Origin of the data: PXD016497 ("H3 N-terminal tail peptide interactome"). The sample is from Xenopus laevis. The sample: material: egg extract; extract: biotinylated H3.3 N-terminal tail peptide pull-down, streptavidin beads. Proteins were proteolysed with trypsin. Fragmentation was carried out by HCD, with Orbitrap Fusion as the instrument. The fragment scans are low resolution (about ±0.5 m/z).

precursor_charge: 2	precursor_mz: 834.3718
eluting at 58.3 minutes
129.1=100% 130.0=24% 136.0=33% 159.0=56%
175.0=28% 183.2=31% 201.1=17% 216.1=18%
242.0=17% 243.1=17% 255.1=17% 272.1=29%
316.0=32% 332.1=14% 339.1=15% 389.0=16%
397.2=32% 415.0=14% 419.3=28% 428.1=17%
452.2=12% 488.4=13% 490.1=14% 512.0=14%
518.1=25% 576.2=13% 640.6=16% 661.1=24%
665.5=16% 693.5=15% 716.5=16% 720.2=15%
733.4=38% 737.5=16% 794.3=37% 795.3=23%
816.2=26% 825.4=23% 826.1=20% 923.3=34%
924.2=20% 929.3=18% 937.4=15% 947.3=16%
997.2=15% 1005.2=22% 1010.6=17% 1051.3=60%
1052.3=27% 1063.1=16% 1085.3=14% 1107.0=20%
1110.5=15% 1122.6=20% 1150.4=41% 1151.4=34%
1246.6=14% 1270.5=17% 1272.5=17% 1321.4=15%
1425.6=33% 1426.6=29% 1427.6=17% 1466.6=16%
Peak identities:
* 272.1 = y2 +PR
* 419.3 = y3 +F
* 794.3 = y6 +EMD
* 923.3 = y7 +E
* 1051.3 = y8 +K
* 1150.4 = y9 +V
* 733.4 = y11²⁺ +WE
* 389.0 = b3 +SDW
* 518.1 = b4 +E
* 255.1 = y2-NH3
* 490.1 = a4
* 175.0 = y1 or a2
* 825.4 = prec-H2O²⁺
* 159.0 = immonium W
* 795.3 = y6 13C
* 924.2 = y7 13C
* 1052.3 = y8 13C
* 1151.4 = y9 13C
Possible sequences:
1. SDWEVKEEMDFPR	99%
Theoretical neutral mass: 1666.7297 Da
Error: -0.4 ppm
Intensity explained: 37%
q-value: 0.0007
Protein match: Eukaryotic translation initiation factor 3 subunit D (eif3d, Q7ZTM9)
Observed mass: 1666.729 Da
Stretches of unproven order: S1-D2, E8-D10, P12-R13